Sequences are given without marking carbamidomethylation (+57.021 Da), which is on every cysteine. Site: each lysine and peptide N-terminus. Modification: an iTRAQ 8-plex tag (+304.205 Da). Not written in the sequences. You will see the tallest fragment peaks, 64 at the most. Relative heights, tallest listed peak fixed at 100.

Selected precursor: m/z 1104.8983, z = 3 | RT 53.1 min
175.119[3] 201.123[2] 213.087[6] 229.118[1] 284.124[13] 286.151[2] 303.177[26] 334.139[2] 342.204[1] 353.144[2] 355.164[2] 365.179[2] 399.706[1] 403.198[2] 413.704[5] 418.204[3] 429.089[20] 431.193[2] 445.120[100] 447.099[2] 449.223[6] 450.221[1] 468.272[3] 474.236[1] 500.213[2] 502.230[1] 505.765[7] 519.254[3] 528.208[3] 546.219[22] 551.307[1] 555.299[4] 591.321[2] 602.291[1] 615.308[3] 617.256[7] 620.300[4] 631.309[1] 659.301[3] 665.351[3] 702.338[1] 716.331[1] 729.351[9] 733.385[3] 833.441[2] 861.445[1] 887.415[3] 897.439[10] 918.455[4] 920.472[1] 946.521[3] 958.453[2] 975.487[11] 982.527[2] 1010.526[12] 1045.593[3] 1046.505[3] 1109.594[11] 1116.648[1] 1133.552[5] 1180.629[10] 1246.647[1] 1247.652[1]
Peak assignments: [(175.119, "y_1 +R"), (303.177, "y_2 +Q"), (418.204, "y_3 +D"), (519.254, "y_4 +T"), (620.300, "y_5 +T"), (733.385, "y_6 +L"), (861.445, "y_7 +Q"), (918.455, "y_8 +G"), (975.487, "y_9 +G"), (1046.505, "y_10 +A"), (1133.552, "y_11 +S"), (1246.647, "y_12 +L"), (468.272, "b_1 +Y"), (615.308, "b_2 +M(+15.99)"), (729.351, "b_3 +N"), (897.439, "b_5 +PA"), (1010.526, "b_6 +I"), (1109.594, "b_7 +V"), (1180.629, "b_8 +A"), (286.151, "y_2-NH3"), (502.230, "y_4-NH3"), (602.291, "y_5-H2O"), (958.453, "y_9-NH3"), (551.307, "b_2-CH4SO"), (665.351, "b_3-CH4SO"), (833.441, "b_5-CH4SO"), (946.521, "b_6-CH4SO"), (1045.593, "b_7-CH4SO"), (1116.648, "b_8-CH4SO"), (982.527, "a_6"), (284.124, "internal APD"), (334.139, "internal DAF"), (342.204, "internal DII"), (355.164, "internal APDA"), (431.193, "internal PDAF"), (546.219, "internal PDAFD"), (659.301, "internal PDAFDI"), (1247.652, "y_12 isotope")]
First choice: YM(+15.99)NPAIVAPDAFDIIDLSAGGQLTTDQR
Certainty: 99%
Close rivals: n/a
Chemical formula: C138[13C]7H230N37[15N]O48S | Calculated monoisotopic mass: 3311.6651 Da | Mass error: +2.4 ppm | Intensity explained: 51% | Cleavages seen: 19 of 27 | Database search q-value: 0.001 | Protein match: IQ motif containing GTPase activating protein 1 (Iqgap1, A0A8I6AJK7) | Precursor neutral mass: 3311.673 Da | Residues whose order the peaks leave open: P4-A5, P9-D16

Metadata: The sample originates from Rattus rattus. Sample details: material: INS-1E insulinoma cells; strain: INS-1E. The digest was prepared with trypsin. How were the spectra acquired? On LTQ Orbitrap Velos, using HCD.